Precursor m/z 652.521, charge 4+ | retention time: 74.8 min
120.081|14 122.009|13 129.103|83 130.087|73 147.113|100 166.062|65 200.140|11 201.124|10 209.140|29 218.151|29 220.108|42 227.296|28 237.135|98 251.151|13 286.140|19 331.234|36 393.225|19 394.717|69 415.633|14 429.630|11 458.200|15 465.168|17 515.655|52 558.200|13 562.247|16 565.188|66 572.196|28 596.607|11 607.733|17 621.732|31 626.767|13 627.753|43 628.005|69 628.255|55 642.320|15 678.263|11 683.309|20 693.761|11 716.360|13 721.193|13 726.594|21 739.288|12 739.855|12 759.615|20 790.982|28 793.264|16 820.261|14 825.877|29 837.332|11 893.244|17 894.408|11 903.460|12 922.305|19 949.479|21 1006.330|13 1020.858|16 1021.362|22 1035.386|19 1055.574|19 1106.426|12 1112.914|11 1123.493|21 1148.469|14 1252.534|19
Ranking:
#1 VHK[Formyl]EC[Methylthio]C[Methylthio]HGDLLEC[Methylthio]ADDRADLAK - 90%
Mods: formylation on K3, methylthio (MMTS) blocking on C5, methylthio (MMTS) blocking on C6 and methylthio (MMTS) blocking on C13
Calculated mass: 2606.0514 Da
Cleavages seen: 14 of 21
Source protein: Albumin (ALB, P02769)
Protein positions: 264-285
Neutral mass: 2606.055 Da
Peak assignments: 147.11 is y1+, 237.14 is b2+, 129.10 is y1-H2O+, 130.09 is y1-NH3+, 628.01 is y21++++ M+1, 394.72 is y7++, 565.19 is b9++, 628.26 is y21++++ M+2, 627.75 is y21++++, 331.23 is y3+, 621.73 is b10++, 218.15 is y2+, 825.88 is y15++, 209.14 is a2+, 572.20 is int. HK[Formyl]EC[Methylthio], 790.98 is y20+++, 1123.49 is y10+, 683.31 is y12++, 759.62 is b19+++, 1252.53 is y11+, 393.23 is b3+, 286.14 is int. K[Formyl]E, 562.25 is y10++, 458.20 is int. ADDR, 820.26 is b6+, 626.77 is y11++, 903.46 is y8+, 739.86 is y13++, 200.14 is y2-H2O+, 596.61 is y16+++, 894.41 is y16++, 201.12 is y2-NH3+

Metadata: The sample is from Arabidopsis thaliana. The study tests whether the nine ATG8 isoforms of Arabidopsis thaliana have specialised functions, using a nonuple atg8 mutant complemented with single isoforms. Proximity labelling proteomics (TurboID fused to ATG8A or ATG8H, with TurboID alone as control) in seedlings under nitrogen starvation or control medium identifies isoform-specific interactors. Experimental condition: strain: Col-0; material: seedlings, 7-day-old; extract: streptavidin pull-down of biotinylated proteins, on-bead trypsin digest. Enzymatic digestion was performed using trypsin. Acquisition: HCD on Orbitrap Exploris 480.